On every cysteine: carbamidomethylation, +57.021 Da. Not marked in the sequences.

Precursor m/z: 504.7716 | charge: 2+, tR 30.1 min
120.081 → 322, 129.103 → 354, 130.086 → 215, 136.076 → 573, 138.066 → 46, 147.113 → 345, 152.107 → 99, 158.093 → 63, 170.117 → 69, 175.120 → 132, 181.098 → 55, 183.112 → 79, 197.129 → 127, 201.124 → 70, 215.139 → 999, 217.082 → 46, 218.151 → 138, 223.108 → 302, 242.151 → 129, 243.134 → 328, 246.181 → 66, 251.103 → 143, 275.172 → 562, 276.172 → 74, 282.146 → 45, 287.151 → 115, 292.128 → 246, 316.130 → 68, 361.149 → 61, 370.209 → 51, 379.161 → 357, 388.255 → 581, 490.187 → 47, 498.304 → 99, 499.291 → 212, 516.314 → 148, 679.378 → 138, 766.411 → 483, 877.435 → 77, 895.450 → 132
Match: LESYQLGAK (99%)
Mods: none
Calculated monoisotopic mass: 1007.5288 Da
Mass error: -0.1 ppm
Matched intensity: 82%
Bond coverage: 8 of 8
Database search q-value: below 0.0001
Order not shown by the fragments: none
Ion assignments: 129.103 [y1-H2O], 130.086 [y1-NH3], 136.076 [Y immonium], 147.113 [y1], 201.124 [y2-NH3], 215.139 [a2], 217.082 [int ES], 218.151 [y2], 223.108 [int SY-CO], 242.151 [int QL], 243.134 [b2], 251.103 [int SY], 275.172 [y3], 292.128 [int YQ], 361.149 [int SYQ-H2O], 370.209 [int QLGA], 379.161 [int SYQ], 388.255 [y4], 499.291 [y5-NH3], 516.314 [y5], 679.378 [y6], 766.411 [y7], 877.435 [y8-H2O], 895.450 [y8]

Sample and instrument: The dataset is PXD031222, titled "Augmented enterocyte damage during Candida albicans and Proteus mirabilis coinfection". Species in the dataset: Candida albicans and Proteus mirabilis HI4320. Experimental condition: strain: HI4320; medium: KBM cell culture medium; treatment: none (unconditioned medium); time: 5 h. enzyme=trypsin. These spectra were measured on Q Exactive HF.